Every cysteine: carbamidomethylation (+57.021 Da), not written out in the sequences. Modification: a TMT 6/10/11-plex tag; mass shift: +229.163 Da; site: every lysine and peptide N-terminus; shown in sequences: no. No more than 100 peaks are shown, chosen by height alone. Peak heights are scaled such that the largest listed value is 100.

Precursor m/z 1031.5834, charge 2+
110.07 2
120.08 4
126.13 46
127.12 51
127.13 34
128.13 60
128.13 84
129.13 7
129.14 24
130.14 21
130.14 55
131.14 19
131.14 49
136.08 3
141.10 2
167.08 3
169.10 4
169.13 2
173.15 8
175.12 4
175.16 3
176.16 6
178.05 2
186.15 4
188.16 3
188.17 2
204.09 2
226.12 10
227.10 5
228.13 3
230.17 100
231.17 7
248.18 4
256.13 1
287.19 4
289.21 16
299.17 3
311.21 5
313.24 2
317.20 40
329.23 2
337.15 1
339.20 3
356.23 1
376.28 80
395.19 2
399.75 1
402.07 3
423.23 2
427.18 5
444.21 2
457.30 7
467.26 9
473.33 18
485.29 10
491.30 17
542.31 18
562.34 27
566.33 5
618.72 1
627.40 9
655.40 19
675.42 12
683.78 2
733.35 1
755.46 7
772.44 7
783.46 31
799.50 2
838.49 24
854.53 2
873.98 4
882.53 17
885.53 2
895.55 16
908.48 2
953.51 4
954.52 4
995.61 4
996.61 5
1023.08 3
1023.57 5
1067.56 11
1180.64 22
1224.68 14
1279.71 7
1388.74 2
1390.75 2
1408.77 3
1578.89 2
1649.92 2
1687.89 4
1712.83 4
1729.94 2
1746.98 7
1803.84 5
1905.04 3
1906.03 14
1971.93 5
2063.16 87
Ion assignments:
126.13,reporter ion
127.12,reporter ion
127.13,reporter ion
128.13,reporter ion
128.13,reporter ion
129.13,reporter ion
129.14,reporter ion
130.14,reporter ion
130.14,reporter ion
131.14,reporter ion
131.14,reporter ion
136.08,imm. Y
141.10,int. PA-CO
169.10,int. PA
226.12,int. PAG
228.13,int. QV
230.17,tag ion
231.17,tag ion isotope
289.21,a1+
299.17,int. GLQ
317.20,b1+
339.20,int. PAGL
376.28,y1+
457.30,a3+
467.26,int. PAGLQ
485.29,b3+
491.30,y2+
542.31,b4+
562.34,y3+
566.33,int. PAGLQV
627.40,a5+
655.40,b5+
675.42,y4+
755.46,a6+
783.46,b6+
838.49,y5+
854.53,a7+
882.53,b7+
953.51,y6+
954.52,y6+ isotope
995.61,b8+
996.61,b8+ isotope
1067.56,y7+
1180.64,y8+
1224.68,b10+
1279.71,y9+
1390.75,y10-NH3+
Ranking: {"SPAGLQVLNDYLADK": "99%"}
Chemical formula: C87[13C]8H154N20[15N]2O28 | Explained intensity: 78% | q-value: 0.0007 | Protein match: Elongation factor 1-beta (EEF1B2, P24534) | Location: 8-22 | Organism: Homo sapiens | Neutral mass: 2061.152 Da | Order not shown by the fragments: P2-A3

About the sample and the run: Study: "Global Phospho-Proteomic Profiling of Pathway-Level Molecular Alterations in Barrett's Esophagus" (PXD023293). The sample was obtained from Homo sapiens. Proteins were cut into peptides with trypsin. The mass spectrometer was Q Exactive HF-X. Fragment peaks have been charge-reduced to 1+ wherever their charge could be determined.